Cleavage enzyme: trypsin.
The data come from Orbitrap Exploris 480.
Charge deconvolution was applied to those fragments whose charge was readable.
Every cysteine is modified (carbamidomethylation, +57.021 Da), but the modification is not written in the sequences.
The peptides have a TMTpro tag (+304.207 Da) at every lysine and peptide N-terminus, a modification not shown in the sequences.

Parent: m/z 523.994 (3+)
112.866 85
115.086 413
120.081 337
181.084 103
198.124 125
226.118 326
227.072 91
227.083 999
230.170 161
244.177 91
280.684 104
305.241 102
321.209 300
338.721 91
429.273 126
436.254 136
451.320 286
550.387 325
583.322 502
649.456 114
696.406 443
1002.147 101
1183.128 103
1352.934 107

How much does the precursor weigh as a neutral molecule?
With 1.00728 as the proton mass, (m/z − 1.00728) × 3 = 1568.960 Da.

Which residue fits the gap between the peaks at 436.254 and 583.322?
With a residue mass of 147.068, phenylalanine (F) matches the gap of 147.068.

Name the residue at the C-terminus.
Lysine, written K.

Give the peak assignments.
451.320	y1+
550.387	y2+
649.456	y3+
436.254	b1+
583.322	b2+
696.406	b3+
429.273	y5-NH3++
198.124	PQ-CO internal
226.118	PQ internal
120.081	imm F

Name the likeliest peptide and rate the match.
MFLPQVVK
Chance of being right: 99%
Other possibilities: -

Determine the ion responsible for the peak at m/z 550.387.
The peak at m/z 550.387 belongs to y2+, i.e. the last 2 residues (VK), charge 1+.

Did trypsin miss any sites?
It has none.

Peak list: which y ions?
y1, y2 and y3.